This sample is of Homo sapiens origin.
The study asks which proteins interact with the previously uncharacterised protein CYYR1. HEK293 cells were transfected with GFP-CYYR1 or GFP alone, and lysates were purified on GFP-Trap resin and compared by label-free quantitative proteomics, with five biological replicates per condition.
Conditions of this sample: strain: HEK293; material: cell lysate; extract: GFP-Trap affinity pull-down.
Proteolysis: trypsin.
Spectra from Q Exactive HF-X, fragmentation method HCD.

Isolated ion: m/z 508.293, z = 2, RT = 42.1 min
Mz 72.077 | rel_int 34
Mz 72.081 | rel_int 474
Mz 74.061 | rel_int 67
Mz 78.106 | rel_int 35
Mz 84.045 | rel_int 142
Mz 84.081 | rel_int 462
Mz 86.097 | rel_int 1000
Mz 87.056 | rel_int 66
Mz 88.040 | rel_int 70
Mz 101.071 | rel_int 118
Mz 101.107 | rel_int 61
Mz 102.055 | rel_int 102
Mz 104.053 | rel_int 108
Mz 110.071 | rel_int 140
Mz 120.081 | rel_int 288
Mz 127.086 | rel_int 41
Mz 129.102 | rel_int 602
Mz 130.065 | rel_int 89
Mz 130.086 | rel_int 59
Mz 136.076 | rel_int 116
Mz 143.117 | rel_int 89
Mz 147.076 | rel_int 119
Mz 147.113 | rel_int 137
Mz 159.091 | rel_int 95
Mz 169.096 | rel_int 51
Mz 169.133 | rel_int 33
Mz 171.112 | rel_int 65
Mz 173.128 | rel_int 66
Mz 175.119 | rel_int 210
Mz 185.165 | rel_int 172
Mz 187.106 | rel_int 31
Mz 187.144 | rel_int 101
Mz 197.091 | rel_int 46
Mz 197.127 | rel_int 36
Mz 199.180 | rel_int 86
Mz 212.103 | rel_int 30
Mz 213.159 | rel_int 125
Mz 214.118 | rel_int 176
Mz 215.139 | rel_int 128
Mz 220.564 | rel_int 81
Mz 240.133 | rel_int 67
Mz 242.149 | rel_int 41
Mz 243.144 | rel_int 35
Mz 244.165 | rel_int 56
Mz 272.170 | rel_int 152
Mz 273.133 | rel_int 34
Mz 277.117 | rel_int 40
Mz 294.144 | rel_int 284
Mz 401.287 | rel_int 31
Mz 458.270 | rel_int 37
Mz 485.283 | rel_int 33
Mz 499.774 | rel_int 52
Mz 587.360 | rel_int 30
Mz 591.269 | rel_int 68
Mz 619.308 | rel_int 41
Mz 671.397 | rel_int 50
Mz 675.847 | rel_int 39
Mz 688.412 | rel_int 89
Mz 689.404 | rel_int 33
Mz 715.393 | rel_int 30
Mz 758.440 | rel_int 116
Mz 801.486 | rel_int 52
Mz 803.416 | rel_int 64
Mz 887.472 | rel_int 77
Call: KEIEDLLR, probability 80%; alternatively another sequence or form, probability 20%
Interpreted peaks: 86.097 imm(L/I); 84.081 imm(K-NH3); 175.119 y1; 84.045 imm(E-H2O); 758.440 y6; 102.055 imm(E); 887.472 y7; 88.040 imm(D); 240.133 b2-H2O; 101.107 a1; 499.774 parent-NH3^2; 401.287 y3